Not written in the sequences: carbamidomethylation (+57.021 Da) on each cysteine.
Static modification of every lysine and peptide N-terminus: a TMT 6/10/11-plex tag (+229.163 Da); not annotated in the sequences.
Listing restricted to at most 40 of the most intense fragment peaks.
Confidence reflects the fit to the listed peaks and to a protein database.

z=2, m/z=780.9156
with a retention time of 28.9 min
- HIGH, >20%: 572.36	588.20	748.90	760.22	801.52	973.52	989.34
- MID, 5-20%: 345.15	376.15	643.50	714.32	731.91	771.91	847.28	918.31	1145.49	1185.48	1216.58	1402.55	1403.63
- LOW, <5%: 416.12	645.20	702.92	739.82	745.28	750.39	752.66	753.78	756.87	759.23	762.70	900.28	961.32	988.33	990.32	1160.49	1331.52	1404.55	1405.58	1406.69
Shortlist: {"DAGDGDSAAPVK": "near certain, 99%"}
PTMs: only the fixed ones | Elemental formula: C60[13C]8H111N15[15N]2O24
Peak annotations:
b1	345.15
y1	376.15
b2	416.12
y3	572.36
b4	588.20
y4	643.50
b5	645.20
y5	714.32
b6	760.22
prec-H2O^2	771.91
y6	801.52
b7	847.28
b8-H2O	900.28
b8	918.31
a9	961.32
y8	973.52
b9	989.34
b9+i	990.32
y10	1145.49
b11	1185.48
y11	1216.58

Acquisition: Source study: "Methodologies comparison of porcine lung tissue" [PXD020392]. Species of origin: Sus scrofa domesticus. Sample conditions: material: lung tissue; tmt mix: control and hydrogen sulfide inhalation lung samples; fraction: fraction 4. Enzymatic digestion was performed using trypsin. The instrument in this experiment was Orbitrap Fusion Lumos; ions were fragmented by CID. Expect fragment mass errors of up to 0.5 m/z.